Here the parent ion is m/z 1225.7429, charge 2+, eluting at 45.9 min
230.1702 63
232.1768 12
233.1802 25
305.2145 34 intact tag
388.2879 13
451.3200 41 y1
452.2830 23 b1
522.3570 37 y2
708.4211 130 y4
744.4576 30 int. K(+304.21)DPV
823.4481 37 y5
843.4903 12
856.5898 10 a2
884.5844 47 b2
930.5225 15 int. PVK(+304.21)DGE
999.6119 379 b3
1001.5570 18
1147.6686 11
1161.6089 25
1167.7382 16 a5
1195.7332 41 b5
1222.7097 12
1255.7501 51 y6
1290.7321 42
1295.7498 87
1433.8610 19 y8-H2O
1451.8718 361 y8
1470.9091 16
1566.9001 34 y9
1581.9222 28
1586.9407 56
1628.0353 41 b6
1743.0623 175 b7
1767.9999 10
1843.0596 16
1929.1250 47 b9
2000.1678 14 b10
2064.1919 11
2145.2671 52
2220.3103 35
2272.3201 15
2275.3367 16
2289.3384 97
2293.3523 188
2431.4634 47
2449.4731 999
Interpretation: (+304.21)-FK(+304.21)DPVK(+304.21)DGEAK(+304.21) (confidence 0.99)
Modifications: a TMTpro tag on the N-terminus, a TMTpro tag on K2, a TMTpro tag on K6 and a TMTpro tag on K11
Calculated mass: 2449.4687 Da
Error: +1.0 ppm
Matched intensity: 45%
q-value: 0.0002
Source protein: V-type proton ATPase catalytic subunit A (Atp6v1a, A0A1W2Q641)
Observed mass: 2449.471 Da
Residues the ladder does not order: P4-V5, G8-E9

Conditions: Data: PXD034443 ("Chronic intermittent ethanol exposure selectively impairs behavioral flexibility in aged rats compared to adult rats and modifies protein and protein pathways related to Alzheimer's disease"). Biological source: Rattus norvegicus. Sample conditions: material: hippocampus; time: young adult (8 weeks old at start); tmt mix: ethanol gavage and water gavage rats; fraction: 13. The enzyme used for digestion was trypsin. The experiment used Q Exactive HF as its mass spectrometer.